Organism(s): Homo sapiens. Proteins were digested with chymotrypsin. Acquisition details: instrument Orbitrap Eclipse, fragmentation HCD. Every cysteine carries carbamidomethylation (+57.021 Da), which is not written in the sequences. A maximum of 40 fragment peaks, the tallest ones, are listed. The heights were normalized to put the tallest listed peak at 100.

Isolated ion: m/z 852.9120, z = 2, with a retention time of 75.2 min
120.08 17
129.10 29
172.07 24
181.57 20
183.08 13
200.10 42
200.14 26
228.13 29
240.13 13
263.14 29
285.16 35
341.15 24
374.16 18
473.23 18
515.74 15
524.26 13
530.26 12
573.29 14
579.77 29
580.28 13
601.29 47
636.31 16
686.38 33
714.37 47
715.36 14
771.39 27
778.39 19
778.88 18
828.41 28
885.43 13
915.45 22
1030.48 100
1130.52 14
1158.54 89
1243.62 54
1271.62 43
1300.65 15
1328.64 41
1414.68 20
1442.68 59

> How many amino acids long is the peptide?
16 residues in total.

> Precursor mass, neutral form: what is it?
By the relation M = (m/z − 1.00728) × 2, M is 1703.809 Da.

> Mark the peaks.
263.14  y2
374.16  b3
473.23  b4
601.29  b5
714.37  b6
771.39  b7
915.45  b9
1030.48  b10
515.74  b10++
1158.54  b11
579.77  b11++
1271.62  b12
636.31  b12++
1328.64  b13
1442.68  b14
778.39  b15++
530.26  y5-NH3
573.29  a5
686.38  a6
1243.62  a12
1300.65  a13
1414.68  a14
172.07  internal GN
200.14  internal VQ-CO
228.13  internal VQ
285.16  internal LGN

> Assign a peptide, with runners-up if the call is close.
GCRVQLGGSDQLGNIM
Estimated confidence: secure, 99%
Other candidates: none close

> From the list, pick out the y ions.
y2.

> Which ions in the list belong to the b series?
b3, b4, b5, b6, b7, b9, b10, b11, b12, b13, b14 and b15.